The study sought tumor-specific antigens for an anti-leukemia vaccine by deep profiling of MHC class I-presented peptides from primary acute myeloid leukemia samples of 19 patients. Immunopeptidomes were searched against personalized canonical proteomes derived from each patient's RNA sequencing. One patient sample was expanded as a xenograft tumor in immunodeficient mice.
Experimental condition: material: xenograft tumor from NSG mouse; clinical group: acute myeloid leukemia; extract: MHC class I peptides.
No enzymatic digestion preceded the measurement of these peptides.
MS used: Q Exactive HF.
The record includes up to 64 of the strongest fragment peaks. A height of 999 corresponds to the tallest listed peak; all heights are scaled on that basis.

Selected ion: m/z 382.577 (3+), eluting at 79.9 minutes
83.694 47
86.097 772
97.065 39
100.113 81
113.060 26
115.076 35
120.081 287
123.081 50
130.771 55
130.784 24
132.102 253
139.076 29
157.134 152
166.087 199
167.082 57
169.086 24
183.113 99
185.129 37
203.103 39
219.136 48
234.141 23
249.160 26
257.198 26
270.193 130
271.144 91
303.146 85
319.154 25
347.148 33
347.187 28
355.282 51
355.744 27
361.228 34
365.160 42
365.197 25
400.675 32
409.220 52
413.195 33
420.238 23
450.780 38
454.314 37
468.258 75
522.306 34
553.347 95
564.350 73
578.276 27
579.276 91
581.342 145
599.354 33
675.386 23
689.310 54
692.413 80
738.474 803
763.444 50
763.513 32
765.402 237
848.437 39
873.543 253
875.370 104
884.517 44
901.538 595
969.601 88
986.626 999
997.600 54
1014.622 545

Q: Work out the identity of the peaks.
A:
y1 +L	132.102
y4 +RYL	564.350
y5 +Q	692.413
y6 +A	763.444
b2 +RL	270.193
b4 +IA	454.314
b6 +QR	738.474
b7 +Y	901.538
b8 +L	1014.622
y5-NH3	675.386
b6-NH3(2+)	361.228
b7-NH3	884.517
b8-NH3	997.600
a3	355.282
a7	873.543
a8	986.626
internal-IA-CO	157.134
internal-IA	185.129
Imm-L/I	86.097

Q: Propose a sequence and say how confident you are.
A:
1. RLIAQRYLL [0.99]